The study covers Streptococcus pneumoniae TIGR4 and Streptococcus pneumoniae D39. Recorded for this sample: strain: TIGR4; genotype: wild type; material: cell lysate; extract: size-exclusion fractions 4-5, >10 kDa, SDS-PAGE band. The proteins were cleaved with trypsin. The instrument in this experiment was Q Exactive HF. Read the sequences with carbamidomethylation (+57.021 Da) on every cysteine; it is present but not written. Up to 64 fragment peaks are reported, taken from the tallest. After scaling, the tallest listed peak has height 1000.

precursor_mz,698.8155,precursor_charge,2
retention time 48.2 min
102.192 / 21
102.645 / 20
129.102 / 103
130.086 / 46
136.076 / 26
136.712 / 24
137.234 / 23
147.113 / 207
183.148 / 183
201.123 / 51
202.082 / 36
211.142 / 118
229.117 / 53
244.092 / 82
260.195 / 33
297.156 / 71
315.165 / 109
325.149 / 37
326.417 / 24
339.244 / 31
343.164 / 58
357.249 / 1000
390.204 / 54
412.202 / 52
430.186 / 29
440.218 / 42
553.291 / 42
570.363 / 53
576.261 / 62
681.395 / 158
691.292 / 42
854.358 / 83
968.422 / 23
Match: LDSNIYDADNEK (very high)
Mass error: +0.7 ppm; Matched intensity: 31%; Bond coverage: 7 of 11; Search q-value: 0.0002; Protein: ABC transporter, transmembrane protein Vexp3 (vex3, A0A0H2ZLM9); Location: 183-194; Organism: Streptococcus pneumoniae; Residues the ladder does not order: L1-D2, S3-N4, A8-D9, N10-E11
Peak assignments: y1 147.113, y3 390.204, y5 576.261, y6 691.292, y7 854.358, b2 229.117, b4 430.186, y1-H2O 129.102, y1-NH3 130.086, a2 201.123, int. SNI-H2O 297.156, int. SNI 315.165, imm. Y 136.076